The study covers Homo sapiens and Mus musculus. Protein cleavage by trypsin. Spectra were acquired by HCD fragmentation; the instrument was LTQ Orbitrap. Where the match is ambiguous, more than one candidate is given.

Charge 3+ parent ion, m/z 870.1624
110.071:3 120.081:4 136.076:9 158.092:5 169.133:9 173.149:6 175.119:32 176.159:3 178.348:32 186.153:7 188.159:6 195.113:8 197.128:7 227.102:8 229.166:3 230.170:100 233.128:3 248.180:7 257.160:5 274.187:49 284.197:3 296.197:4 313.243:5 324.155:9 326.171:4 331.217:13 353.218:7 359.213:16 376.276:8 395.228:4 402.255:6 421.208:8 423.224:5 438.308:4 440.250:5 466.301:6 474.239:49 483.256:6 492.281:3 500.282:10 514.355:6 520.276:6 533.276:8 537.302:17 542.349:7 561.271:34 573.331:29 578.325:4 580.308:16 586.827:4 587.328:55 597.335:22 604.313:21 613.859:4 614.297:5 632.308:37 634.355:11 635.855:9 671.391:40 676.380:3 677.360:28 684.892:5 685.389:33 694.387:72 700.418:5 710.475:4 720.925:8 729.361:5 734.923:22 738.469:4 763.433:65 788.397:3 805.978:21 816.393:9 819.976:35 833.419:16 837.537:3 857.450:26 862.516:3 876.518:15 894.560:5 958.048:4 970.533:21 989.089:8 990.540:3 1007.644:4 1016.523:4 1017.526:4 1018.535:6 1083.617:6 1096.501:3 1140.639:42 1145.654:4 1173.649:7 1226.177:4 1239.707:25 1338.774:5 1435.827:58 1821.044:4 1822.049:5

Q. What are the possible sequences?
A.
1. [+229.1629]-EDSAPSK[+229.1629]PVVGIIYPPPEVR	0.99

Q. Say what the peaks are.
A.
imm. Y	136.08
y1-NH3	158.09
internal PV-CO	169.13
y1	175.12
internal PP	195.11
internal PV	197.13
internal PE	227.10
cleaved tag	230.17
y2-NH3	257.16
y2	274.19
internal GII	284.20
internal PVV	296.20
internal PPE	324.16
internal PEV	326.17
a1	331.22
internal PVVG	353.22
b1	359.21
internal PPPE	421.21
internal PPEV	423.22
internal PVVGI	466.30
b2	474.24
y4-NH3	483.26
y4	500.28
internal PPPEV	520.28
a3	533.28
internal PSK[+229.1629]	542.35
b3	561.27
b7-H2O++	578.33
y5-NH3	580.31
b7++	587.33
y5	597.34
a4	604.31
b4-H2O	614.30
b4	632.31
b8++	635.86
y6-H2O	676.38
y6-NH3	677.36
b9++	685.39
y6	694.39
b5	729.36
b10++	734.92
internal PSK[+229.1629]PV	738.47
b11++	763.43
a6	788.40
b6	816.39
b12++	819.98
internal PSK[+229.1629]PVV	837.54
y7	857.45
b13++	876.52
b14++	958.05
y8	970.53
y16++	989.09
y9	1083.62
y10	1140.64
a7	1145.65
b7	1173.65
y11	1239.71
y12	1338.77
y13	1435.83